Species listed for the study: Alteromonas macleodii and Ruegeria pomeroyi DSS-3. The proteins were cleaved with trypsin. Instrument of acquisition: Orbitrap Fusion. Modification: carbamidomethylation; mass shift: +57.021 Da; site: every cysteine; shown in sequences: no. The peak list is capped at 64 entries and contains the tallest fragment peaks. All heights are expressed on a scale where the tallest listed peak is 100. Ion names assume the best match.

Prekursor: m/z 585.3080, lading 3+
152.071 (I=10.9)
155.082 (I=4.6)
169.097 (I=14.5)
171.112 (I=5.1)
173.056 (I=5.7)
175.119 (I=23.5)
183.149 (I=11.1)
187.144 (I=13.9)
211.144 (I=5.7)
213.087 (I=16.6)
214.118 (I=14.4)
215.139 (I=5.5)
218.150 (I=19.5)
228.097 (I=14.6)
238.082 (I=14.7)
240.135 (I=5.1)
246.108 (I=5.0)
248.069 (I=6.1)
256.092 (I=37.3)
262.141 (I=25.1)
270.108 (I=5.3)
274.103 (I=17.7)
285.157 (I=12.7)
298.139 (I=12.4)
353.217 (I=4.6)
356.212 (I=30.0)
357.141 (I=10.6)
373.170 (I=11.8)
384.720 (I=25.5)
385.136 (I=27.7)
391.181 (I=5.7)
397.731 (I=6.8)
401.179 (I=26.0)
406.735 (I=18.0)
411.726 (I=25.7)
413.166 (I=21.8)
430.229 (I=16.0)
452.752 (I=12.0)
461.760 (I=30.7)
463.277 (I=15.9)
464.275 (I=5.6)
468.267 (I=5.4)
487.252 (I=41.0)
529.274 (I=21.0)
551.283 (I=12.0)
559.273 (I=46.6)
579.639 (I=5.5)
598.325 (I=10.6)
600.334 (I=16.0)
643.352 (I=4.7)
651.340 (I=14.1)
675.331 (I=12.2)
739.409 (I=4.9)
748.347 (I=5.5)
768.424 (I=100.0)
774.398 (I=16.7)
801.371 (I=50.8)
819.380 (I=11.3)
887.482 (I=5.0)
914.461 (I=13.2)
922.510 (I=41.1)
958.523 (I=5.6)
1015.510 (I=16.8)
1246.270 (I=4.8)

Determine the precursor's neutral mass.
First m/z − 1.00728, then × 3: 1752.902 Da.

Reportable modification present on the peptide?
Negative.

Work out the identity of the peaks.
y2 262.141, y3 391.181, y5 559.273, y8 801.371, y9 914.461, y10 1015.510, b3 401.179, b4 529.274, b6 739.409, b11 2+ 598.325, y3-H2O 373.170, b7-H2O 2+ 411.726, b8-H2O 2+ 468.267, precursor-NH3 3+ 579.639, internal PAE 298.139, internal PAED 413.166

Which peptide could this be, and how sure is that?
REDKPLTLGGQPAEDK
Estimated probability: 0.99

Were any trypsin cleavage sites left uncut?
Cleavage did not occur after R1; the total is 1.

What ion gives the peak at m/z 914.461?
The ion y9 gives the peak at m/z 914.461; it corresponds to the last 9 residues (LGGQPAEDK), charge 1+.

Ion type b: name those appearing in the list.
b3, b4, b6 and b11.